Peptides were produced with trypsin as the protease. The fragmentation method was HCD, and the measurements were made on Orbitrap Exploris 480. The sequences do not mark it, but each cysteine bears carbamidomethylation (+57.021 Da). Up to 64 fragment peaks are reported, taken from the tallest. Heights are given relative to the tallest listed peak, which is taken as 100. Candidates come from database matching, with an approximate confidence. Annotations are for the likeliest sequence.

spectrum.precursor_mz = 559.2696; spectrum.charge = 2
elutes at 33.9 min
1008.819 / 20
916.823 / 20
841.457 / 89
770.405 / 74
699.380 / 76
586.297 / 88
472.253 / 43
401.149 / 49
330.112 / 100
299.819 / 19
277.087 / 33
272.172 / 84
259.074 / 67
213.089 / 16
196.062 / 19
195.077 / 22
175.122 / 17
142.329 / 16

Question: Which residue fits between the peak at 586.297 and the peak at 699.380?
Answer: The interval measures 113.083 and matches leucine or isoleucine (L/I), residue mass 113.084.

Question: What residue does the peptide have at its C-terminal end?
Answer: R, arginine.

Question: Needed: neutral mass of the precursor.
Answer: In daltons, 1116.525, from (m/z − 1.00728) × 2.

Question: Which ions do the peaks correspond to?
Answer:
ion	m/z
y1 +R	175.12
y2 +P	272.17
y4 +AE	472.25
y5 +N	586.30
y6 +L	699.38
y8 +AA	841.46
b2 +EM[Oxidation]	277.09
b2-CH4SO	213.09
b2-H2O	259.07
b3-H2O	330.11
b4-H2O	401.15

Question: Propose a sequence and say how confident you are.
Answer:
1. EM[Oxidation]AALNAEPR (0.99)

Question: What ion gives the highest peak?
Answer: m/z 330.112 = b3-H2O; the first 3 residues (EMA), charge 1+ after loss of water.

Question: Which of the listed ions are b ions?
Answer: b2.